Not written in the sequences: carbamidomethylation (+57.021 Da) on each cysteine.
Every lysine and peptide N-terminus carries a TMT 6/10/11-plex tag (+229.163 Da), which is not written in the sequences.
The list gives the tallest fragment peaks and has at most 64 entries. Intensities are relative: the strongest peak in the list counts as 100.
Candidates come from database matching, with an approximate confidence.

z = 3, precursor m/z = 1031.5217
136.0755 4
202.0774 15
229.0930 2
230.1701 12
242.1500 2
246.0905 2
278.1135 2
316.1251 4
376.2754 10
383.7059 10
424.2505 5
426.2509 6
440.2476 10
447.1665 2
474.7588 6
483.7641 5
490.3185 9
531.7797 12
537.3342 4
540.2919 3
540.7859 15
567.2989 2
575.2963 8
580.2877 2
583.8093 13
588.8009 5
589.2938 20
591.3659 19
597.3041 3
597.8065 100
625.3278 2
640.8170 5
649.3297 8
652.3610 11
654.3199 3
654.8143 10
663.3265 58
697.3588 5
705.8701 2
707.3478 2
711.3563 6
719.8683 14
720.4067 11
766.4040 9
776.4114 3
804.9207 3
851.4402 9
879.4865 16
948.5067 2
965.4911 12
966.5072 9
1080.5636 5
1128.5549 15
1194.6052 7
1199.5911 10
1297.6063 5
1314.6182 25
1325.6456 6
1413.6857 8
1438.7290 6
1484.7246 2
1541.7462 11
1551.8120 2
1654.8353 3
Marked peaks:
376.28: y1
490.32: y2
591.37: y3
720.41: y4
965.49: y6
1128.55: y7
1199.59: y8
1314.62: y9
1413.69: y10
707.35: y10²⁺
1484.72: y11
1541.75: y12
1654.84: y13
424.25: b2
537.33: b3
652.36: b4
766.40: b5
383.71: b5²⁺
879.49: b6
440.25: b6²⁺
483.76: b7²⁺
1080.56: b8
540.79: b8²⁺
1194.61: b9
597.81: b9²⁺
1325.65: b10
663.33: b10²⁺
1438.73: b11
719.87: b11²⁺
1551.81: b12
776.41: b12²⁺
804.92: b13²⁺
948.51: b7-H2O
474.76: b7-H2O²⁺
531.78: b8-H2O²⁺
588.80: b9-H2O²⁺
589.29: b9-NH3²⁺
654.32: b10-H2O²⁺
654.81: b10-NH3²⁺
711.36: b11-NH3²⁺
229.09: int(NN)
242.15: int(IGA)
246.09: int(NM)
278.11: int(YN)
316.13: int(SNN)
447.17: int(SNNM)
136.08: imm(Y)
230.17: whole tag
Candidate peptides:
1. GHLDNISNNMLIGAVN(+0.98)AYNMETNK | very strong
PTMs: deamidation on N16; Elemental formula: C126[13C]8H216N34[15N]2O43S2; Monoisotopic mass: 3091.5473 Da; Bonds covered: 21 of 23; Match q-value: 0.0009; Measured neutral mass: 3091.543 Da; Residues the ladder does not order: G1-H2, N19-M20

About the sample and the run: The sample under study is from Chryseobacterium sp. P567. Sample details: strain: WX1; material: cells; time: 24 h; medium: doxycycline degradation medium. Digestion was done with trypsin. MS2 spectra: HCD, acquired on Orbitrap Exploris 480.